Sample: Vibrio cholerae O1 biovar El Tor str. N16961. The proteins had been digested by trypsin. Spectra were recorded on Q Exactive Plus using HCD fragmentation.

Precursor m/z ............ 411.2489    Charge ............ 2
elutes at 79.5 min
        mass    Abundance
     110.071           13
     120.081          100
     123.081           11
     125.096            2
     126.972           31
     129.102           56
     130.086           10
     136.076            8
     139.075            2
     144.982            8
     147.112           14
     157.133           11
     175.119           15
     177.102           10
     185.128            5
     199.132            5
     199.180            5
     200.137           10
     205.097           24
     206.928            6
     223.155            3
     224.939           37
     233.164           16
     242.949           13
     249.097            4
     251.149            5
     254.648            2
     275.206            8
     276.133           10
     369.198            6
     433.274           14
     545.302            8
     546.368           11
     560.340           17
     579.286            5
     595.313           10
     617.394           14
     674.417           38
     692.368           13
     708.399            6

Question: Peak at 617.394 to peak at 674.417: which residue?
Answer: With a residue mass of 57.021, glycine (G) matches the gap of 57.023.

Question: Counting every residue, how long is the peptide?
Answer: Peptide length = 8 residues.

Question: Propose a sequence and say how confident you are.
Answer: FGALSAKK
Confidence: very strong

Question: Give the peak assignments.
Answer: [(120.081, "immonium F"), (129.102, "y1-H2O"), (130.086, "y1-NH3"), (147.112, "y1"), (157.133, "internal AL-CO"), (177.102, "a2"), (185.128, "internal AL"), (200.137, "internal AK"), (205.097, "b2"), (275.206, "y2"), (276.133, "b3"), (433.274, "y4"), (617.394, "y6"), (674.417, "y7")]

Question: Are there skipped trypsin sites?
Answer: Number missed: 1, directly after K7.